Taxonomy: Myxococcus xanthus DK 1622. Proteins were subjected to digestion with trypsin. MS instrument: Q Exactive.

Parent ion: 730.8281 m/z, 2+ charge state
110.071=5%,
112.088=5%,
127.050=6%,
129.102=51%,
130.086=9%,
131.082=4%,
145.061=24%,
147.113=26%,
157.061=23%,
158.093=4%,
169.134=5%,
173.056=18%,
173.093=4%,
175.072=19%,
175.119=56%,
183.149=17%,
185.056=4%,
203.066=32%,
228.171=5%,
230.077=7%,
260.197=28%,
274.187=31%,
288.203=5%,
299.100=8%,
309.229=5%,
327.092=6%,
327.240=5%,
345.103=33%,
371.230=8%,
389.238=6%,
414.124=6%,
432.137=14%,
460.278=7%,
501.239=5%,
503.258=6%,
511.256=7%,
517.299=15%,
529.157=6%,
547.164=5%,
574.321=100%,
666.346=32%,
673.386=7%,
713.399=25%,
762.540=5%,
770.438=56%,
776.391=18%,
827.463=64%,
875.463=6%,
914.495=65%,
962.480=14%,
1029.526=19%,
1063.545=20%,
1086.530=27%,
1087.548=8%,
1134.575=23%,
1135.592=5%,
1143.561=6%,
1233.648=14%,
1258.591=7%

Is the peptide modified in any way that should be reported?
Yes; deamidation on N3.

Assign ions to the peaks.
- y6, 574.321
- y10, 914.495
- y9, 827.463
- y8, 770.438
- y1-H2O, 129.102
- int DN[Deamidated]GG, 345.103
- b2, 203.066
- y2, 260.197
- y1, 147.113
- int SG, 145.061
- y11, 1029.526
- a2, 175.072
- int N[Deamidated]G, 173.056
- y5, 517.299
- b5, 432.137
- y1-NH3, 130.086
- y3-H2O, 371.230
- y4, 460.278
- y14, 1258.591
- int N[Deamidated]GG, 230.077
- y7, 673.386
- b6-H2O, 529.157
- y13, 1143.561
- y3, 389.238
- int SG-H2O, 127.050
- b5-H2O, 414.124
- b6, 547.164
- b2-H2O, 185.056

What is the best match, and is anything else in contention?
SDN[Deamidated]GGDSGPVGGAELK
Estimated confidence: 98%
Alternative assignments: none

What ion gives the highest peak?
The signal at m/z 574.321 is annotated y6: the last 6 residues (GGAELK), charge 1+.

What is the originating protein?
Uncharacterized protein (MXAN_3056, Q1D7V9), residues 322 to 337.